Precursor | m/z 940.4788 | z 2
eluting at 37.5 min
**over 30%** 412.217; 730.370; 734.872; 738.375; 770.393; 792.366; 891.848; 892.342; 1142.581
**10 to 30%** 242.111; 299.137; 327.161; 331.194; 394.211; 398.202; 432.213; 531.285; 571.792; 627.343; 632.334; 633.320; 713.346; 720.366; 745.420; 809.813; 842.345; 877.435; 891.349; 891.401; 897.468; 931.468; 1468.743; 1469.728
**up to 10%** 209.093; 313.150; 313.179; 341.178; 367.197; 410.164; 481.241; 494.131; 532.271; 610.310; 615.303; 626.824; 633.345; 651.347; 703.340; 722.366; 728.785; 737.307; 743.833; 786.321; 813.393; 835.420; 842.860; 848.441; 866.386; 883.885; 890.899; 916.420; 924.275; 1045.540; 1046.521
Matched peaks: 331.194 is y3 | 532.271 is y5 | 633.320 is y6 | 730.370 is y7 | 877.435 is y8 | 1045.540 is y10 | 1142.581 is y11 | 571.792 is y11++ | 1468.743 is y14 | 734.872 is y14++ | 770.393 is y15++ | 848.441 is y17++ | 242.111 is b3 | 341.178 is b4 | 412.217 is b5 | 610.310 is b7 | 738.375 is b8 | 835.420 is b9 | 615.303 is y6-H2O | 713.346 is y7-NH3 | 626.824 is y12-H2O++ | 394.211 is b5-H2O | 720.366 is b8-H2O | 931.468 is precursor-H2O++ | 398.202 is int APTQ
Shortlist:
  SPGVAPTQPPAFPTSNPSK | 99%
Theoretical neutral mass: 1878.9476 Da
Precursor error: -2.4 ppm
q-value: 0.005
From protein: Synaptopodin-2 (SYNPO2, Q9UMS6)
Position in protein: 781-799
Measured neutral mass: 1878.943 Da
Cleavage: one end was not made by the enzyme
Residues whose order the peaks leave open: S1-P2, P6-T7, P10-A11, S15-N16, P17-K19

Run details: The material is from Homo sapiens. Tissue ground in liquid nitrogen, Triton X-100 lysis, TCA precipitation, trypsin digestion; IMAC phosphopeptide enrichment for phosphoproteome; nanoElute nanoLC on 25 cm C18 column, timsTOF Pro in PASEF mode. Protease for the digest: trypsin.